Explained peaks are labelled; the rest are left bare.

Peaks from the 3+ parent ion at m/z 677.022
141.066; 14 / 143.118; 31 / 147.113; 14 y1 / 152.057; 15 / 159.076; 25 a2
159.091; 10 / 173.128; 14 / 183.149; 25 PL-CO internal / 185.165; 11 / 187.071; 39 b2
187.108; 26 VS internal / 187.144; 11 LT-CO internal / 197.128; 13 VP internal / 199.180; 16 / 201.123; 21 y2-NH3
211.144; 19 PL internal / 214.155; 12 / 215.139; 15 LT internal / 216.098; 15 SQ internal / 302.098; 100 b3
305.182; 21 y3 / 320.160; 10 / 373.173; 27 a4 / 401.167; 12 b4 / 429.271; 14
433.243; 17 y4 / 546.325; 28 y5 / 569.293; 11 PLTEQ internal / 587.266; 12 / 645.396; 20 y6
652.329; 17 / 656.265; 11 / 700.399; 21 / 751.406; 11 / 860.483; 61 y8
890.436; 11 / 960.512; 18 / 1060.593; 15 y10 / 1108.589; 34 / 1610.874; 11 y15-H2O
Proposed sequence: GEDVPLTEQTVSQVLQSAK, probability 0.99
Modified residues: none
Theoretical neutral mass: 2028.0375 Da
Bond coverage: 10 of 18
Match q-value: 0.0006
Precursor neutral mass: 2028.044 Da
Stretches of unproven order: G1-E2, P5-Q9, T10-V11, S12-Q13, S17-A18

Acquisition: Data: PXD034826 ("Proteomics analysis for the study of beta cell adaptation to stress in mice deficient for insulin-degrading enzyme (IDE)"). Derived from Mus musculus. Sample details: strain: NOD; material: pancreatic islets. The proteins were cleaved with trypsin. What were the spectra measured on? timsTOF. Processing: isotope clusters collapsed and converted to charge 1; other peaks left as measured.